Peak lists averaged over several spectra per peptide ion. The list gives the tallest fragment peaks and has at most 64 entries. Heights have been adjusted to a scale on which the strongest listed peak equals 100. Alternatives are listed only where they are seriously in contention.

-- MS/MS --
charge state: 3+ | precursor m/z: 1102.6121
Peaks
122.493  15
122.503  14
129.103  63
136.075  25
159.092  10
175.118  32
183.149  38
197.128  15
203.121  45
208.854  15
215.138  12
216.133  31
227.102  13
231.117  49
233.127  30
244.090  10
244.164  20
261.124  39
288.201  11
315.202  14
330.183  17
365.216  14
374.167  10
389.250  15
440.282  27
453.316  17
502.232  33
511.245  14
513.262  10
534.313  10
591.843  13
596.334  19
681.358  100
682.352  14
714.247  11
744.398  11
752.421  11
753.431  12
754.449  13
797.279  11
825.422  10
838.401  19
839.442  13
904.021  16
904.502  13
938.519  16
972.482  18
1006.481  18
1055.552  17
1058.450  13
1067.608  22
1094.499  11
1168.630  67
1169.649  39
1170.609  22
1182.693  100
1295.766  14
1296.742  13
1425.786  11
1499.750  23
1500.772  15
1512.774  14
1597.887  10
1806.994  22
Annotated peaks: imm(Y) 136.08 | a2 203.12 | b2 231.12 | y2 244.16 | VSK internal 315.20 | b3 330.18 | PFE internal 374.17 | y4 440.28 | KPVK internal 453.32 | PFEQ internal 502.23 | PELGN internal 511.25 | y9-H2O++ 534.31 | y10++ 591.84 | y16++ 904.02 | b10 1055.55 | y9-H2O 1067.61 | b11 1168.63 | b11 M+1 1169.65 | y10 1182.69 | y11 1295.77 | b14 1499.75 | b14 M+1 1500.77 | y16 1806.99
Leading candidate: MVVSKPELGNIPYAPIATEIPFEQIKPVKP (90%)
PTMs: none
Elemental formula: C155H249N35O42S
Calculated monoisotopic mass: 3304.8145 Da
Protein match: Nickel-binding periplasmic protein (nikA, P33590)
Protein positions: 495-524
Taxon: Escherichia coli
Order not shown by the fragments: M1-V2, S4-N10, P12-A14, P15-E19, P21-K26, P27-V28, K29-P30

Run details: Origin (species): Escherichia coli. The technique used to fragment the peptides was HCD.